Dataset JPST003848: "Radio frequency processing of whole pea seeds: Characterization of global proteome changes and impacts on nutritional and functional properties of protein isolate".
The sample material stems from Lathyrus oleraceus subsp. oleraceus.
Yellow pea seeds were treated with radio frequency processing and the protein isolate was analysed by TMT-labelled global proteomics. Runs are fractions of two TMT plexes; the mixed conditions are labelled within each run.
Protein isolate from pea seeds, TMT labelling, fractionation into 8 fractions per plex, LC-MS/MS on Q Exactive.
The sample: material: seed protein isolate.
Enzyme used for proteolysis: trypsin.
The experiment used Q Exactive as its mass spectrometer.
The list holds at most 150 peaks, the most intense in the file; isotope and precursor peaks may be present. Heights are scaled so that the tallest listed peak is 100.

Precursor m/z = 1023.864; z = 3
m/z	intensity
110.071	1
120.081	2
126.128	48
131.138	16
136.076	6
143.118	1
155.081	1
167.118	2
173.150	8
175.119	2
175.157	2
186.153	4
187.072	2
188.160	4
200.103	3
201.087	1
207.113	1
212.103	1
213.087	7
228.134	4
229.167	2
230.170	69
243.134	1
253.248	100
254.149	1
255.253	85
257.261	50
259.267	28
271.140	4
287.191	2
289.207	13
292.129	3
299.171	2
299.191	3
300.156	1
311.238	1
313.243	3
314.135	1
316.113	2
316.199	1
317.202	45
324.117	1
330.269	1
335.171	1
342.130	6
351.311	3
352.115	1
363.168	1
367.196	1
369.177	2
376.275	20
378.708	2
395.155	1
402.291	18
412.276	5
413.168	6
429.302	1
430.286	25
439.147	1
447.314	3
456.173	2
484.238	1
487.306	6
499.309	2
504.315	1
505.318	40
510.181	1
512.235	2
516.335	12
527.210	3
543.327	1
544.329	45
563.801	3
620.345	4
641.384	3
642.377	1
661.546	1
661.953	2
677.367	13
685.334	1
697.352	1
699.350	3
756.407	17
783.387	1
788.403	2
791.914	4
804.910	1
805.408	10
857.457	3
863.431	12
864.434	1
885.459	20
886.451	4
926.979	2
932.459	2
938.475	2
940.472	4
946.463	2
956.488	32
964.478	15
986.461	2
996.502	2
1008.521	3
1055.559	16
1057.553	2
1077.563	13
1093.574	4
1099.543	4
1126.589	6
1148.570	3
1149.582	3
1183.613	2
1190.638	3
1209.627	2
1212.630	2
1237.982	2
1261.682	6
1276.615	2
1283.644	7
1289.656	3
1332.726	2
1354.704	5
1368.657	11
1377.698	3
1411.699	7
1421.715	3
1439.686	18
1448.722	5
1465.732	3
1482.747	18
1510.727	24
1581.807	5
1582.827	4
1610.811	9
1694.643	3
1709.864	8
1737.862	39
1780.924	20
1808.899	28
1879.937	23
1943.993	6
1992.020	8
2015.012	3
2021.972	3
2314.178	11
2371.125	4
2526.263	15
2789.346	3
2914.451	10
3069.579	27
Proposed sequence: not identified
Observed mass: 3068.570 Da